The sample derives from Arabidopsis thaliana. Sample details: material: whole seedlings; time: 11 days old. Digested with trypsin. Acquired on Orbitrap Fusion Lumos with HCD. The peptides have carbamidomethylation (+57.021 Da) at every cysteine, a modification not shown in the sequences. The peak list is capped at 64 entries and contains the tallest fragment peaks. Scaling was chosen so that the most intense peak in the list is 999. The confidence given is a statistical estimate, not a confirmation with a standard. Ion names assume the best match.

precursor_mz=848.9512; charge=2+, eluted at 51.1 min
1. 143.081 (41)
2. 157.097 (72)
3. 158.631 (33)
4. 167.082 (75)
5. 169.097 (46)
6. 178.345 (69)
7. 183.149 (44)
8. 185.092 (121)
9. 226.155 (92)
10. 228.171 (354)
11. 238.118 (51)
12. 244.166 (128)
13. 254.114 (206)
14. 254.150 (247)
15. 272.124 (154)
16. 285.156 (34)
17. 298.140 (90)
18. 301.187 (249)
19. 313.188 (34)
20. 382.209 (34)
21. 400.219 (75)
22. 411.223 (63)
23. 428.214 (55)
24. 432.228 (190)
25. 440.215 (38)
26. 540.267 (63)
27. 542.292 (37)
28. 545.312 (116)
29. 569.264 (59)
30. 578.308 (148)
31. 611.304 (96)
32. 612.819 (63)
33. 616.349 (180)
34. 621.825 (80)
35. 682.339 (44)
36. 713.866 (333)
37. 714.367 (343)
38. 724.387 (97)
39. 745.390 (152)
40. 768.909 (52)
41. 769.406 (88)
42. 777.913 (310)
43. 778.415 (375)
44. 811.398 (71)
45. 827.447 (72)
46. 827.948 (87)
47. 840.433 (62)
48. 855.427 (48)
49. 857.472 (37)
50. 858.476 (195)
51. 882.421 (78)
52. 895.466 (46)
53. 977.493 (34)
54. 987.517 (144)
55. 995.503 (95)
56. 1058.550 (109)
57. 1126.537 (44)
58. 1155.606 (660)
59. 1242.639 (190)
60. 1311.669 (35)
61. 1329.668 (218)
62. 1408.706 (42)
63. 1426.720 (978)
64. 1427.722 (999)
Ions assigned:
- 244.166: y_2 +PK
- 301.187: y_3 +G
- 432.228: y_4 +M
- 545.312: y_5 +L
- 616.349: y_6 +A
- 745.390: y_7 +E
- 858.476: y_8 +L
- 987.517: y_9 +E
- 1058.550: y_10 +A
- 1155.606: y_11 +P
- 578.308: y_11 2+
- 1242.639: y_12 +S
- 621.825: y_12 2+
- 1329.668: y_13 +S
- 1426.720: y_14 +P
- 713.866: y_14 2+
- 542.292: b_5
- 226.155: y_2-H2O
- 612.819: y_12-H2O 2+
- 1311.669: y_13-H2O
- 1408.706: y_14-H2O
- 254.150: b_2-NH3
- 840.433: precursor-NH3 2+
- 157.097: int. PS-CO
- 167.082: int. PS-H2O
- 169.097: int. PA
- 185.092: int. PS
- 254.114: int. PSS-H2O
- 272.124: int. PSS
- 298.140: int. PAE
- 411.223: int. PAEL
- 440.215: int. PSSPA
- 540.267: int. PAELE
- 611.304: int. PAELEA
- 714.367: y_14 2+ isotope
- 1427.722: y_14 isotope
Likeliest peptide: VK[+43.0058]PSSPAELEALMGPK (confidence 60%) / [+43.0058]-VKPSSPAELEALMGPK (confidence 25%)
The site of the modification is ambiguous.